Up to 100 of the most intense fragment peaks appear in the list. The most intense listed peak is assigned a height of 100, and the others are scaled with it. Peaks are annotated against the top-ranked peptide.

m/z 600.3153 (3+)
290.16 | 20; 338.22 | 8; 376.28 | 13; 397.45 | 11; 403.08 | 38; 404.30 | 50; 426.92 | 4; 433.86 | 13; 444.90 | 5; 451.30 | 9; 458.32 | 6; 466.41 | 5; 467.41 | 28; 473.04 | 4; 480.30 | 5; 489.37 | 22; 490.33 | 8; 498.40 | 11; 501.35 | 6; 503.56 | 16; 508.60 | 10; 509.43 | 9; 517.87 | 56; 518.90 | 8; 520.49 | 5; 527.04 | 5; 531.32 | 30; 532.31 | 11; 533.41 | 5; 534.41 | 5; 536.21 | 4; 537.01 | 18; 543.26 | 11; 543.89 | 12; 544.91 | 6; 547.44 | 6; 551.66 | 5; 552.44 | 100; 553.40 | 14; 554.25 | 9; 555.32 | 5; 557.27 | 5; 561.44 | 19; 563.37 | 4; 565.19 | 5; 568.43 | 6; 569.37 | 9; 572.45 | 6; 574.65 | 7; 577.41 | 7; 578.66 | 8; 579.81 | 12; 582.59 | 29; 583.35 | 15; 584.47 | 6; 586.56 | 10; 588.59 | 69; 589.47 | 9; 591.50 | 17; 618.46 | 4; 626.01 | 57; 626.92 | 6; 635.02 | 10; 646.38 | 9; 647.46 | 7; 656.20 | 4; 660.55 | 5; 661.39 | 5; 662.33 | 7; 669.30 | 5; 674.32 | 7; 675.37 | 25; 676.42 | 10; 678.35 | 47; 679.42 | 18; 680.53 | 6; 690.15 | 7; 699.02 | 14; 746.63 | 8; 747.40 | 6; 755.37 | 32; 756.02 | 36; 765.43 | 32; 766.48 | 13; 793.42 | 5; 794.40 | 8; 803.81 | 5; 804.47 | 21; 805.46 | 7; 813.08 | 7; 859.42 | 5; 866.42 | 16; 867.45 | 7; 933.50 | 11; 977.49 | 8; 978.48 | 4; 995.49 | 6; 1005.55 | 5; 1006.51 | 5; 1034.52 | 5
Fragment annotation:
m/z 290.16: y2 +DR
m/z 531.32: y4 +QL
m/z 678.35: y5 +F
m/z 765.43: y6 +S
m/z 866.42: y7 +T
m/z 433.86: y7++
m/z 995.49: y8 +E
m/z 498.40: y8++
m/z 376.28: b1 +[+304.2071]-A
m/z 489.37: b2 +L
m/z 675.37: b3 +W
m/z 804.47: b4 +E
m/z 933.50: b5 +E
m/z 1034.52: b6 +T
m/z 517.87: b6++
m/z 561.44: b7++ +S
m/z 635.02: b8++ +F
m/z 699.02: b9++ +Q
m/z 755.37: b10++ +L
m/z 552.44: b7-H2O++
m/z 626.01: b8-H2O++
m/z 746.63: b10-H2O++
m/z 403.08: y3 or b4++
m/z 490.33: b2 isotope
m/z 532.31: y4 isotope
m/z 676.42: b3 isotope
m/z 679.42: y5 isotope
m/z 766.48: y6 isotope
m/z 805.46: b4 isotope
m/z 867.45: y7 isotope
Putative IDs:
* [+304.2071]-ALWEETSFQLDR [0.99]
Modified residues: a TMTpro tag on the N-terminus
Elemental formula: C75[13C]7H124N18[15N]2O25
Mass error: +1.0 ppm
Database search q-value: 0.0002
Protein: Phosphoribosylformylglycinamidine synthase (PFAS, O15067)
Residues: 1009-1020
Precursor neutral mass: 1797.924 Da
Order not shown by the fragments: D11-R12

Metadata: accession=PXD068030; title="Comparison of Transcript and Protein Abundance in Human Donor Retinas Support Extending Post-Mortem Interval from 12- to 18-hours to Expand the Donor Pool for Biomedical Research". Organism of origin: Homo sapiens. The study tested whether extending the post-mortem interval from 12 to 18 hours changes transcript and protein abundance in human donor retinas. Paired eyes from 7 donors were used: the right eye retina was preserved at 12 hours and the left eye at 18 hours. Proteins were measured by TMTpro 16-plex quantitative proteomics, with all samples in one multiplex split into high-pH fractions. Retina punches were lysed in SDS/TEAB by bead beating and sonication, then S-Trap trypsin digested and TMTpro 16-plex labelled. The mixture was split into 20 online high-pH fractions, then run on low-pH 140-min RP LC on an Orbitrap Eclipse with SPS-MS3. Conditions of this sample: material: retina (macular punch inferior to fovea); mixed in multiplex: post-mortem interval 12 h and 18 h, 7 donors; fraction: high pH fraction 24% acetonitrile. The digesting enzyme was trypsin. Recorded with CID fragmentation (instrument: Orbitrap Eclipse). MS2 resolution: low (0.5 m/z tolerance).